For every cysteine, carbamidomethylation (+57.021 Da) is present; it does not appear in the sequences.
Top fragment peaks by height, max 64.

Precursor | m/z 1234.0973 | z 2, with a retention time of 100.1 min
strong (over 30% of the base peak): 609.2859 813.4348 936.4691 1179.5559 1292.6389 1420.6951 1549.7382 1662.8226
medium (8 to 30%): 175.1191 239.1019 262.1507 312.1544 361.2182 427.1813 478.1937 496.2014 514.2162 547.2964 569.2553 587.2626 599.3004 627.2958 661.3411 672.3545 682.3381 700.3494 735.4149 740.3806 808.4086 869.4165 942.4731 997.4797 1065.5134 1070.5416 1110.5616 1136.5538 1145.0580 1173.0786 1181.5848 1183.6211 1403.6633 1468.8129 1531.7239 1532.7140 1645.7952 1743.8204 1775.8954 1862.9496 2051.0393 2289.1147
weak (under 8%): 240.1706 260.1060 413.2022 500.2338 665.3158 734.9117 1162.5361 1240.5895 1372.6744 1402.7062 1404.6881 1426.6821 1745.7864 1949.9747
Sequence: (+42.01)-M(+15.99)LNTSSLLEQLNEQFNWVSR [99%]
Elemental formula: C107H167N29O36S; Mass error: -2.0 ppm; Cleavages seen: 17 of 19; Species: Homo sapiens; Observed mass: 2466.180 Da; Order not fixed by the main ion series: M1-N3
Interpreted peaks:
1549.7382: y12
1179.5559: y9
1662.8226: y13
1420.6951: y11
1292.6389: y10
936.4691: y7
262.1507: y2
808.4086: y6
1065.5134: y8
361.2182: y3
661.3411: y5
1775.8954: y14
2051.0393: y17
1862.9496: y15
547.2964: y4
1532.7140: y12-NH3
175.1191: y1
1403.6633: y11-NH3
1531.7239: b13
1645.7952: y13-NH3
1949.9747: y16
1162.5361: y9-NH3

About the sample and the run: The sample was taken from Homo sapiens. Sample conditions: material: lung tissue; clinical group: lung adenocarcinoma tumor; method: nanoLC-MS/MS, Q Exactive Plus, data-dependent, label-free. Protease: trypsin. The peptide ions were fragmented by HCD.